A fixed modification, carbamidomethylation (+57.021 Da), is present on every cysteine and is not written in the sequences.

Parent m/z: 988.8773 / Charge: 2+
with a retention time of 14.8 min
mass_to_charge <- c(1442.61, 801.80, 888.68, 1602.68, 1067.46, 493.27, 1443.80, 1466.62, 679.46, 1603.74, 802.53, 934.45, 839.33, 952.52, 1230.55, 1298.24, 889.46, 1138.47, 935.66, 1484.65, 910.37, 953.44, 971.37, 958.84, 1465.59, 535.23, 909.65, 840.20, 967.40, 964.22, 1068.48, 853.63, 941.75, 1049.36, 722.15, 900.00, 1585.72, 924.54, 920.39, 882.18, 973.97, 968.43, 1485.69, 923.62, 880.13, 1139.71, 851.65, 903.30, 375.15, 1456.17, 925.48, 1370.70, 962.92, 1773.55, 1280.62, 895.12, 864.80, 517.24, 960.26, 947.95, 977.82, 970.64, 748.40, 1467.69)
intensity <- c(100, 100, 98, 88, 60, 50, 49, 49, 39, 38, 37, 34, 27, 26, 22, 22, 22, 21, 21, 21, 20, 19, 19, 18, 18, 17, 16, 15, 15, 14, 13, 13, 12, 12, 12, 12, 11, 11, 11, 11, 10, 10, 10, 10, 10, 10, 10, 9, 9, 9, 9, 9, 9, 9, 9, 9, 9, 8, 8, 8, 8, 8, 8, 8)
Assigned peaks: b3 (375.15) | y4 (493.27) | b4-H2O (517.24) | b4 (535.23) | y6 (679.46) | y13++ (801.80) | y7 (839.33) | y7 M+1 (840.20) | y14++ (851.65) | y15++ (895.12) | b7 (910.37) | y8 (952.52) | y8 M+1 (953.44) | y9 (1067.46) | y9 M+1 (1068.48) | b9 (1138.47) | y10 (1230.55) | y12 (1442.61) | y12 M+1 (1443.80) | b12-H2O (1466.62) | b12-H2O M+1 (1467.69) | b12 (1484.65) | b12 M+1 (1485.69) | y13 (1602.68) | y13 M+1 (1603.74) | b14 (1773.55)
Proposed peptide: [Formyl]-CSVCPDYDLCSVCEGK
Reliability: probable, 90%
Formula: C78H121N21O31S4
Monoisotopic mass: 1975.7420 Da
Intensity explained: 59%
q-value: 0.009
Source protein: Sequestosome-1 (SQSTM1, Q13501)
Location: 142-157
Species: Homo sapiens
Measured neutral mass: 1975.740 Da

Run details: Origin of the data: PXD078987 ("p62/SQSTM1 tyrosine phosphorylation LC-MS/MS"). This sample is of Homo sapiens origin. Conditions of this sample: strain: HEK293T; material: cells; genotype: Flag-p62 with wild-type Lck overexpression; treatment: pervanadate; time: 24 h transfection, 20 min pervanadate; extract: anti-Flag immunoprecipitate, in-gel tryptic digest. The peptides result from digestion with trypsin. The mass spectrometer used was LTQ Orbitrap Elite, with CID as the fragmentation method. MS2 resolution: low (0.5 m/z tolerance).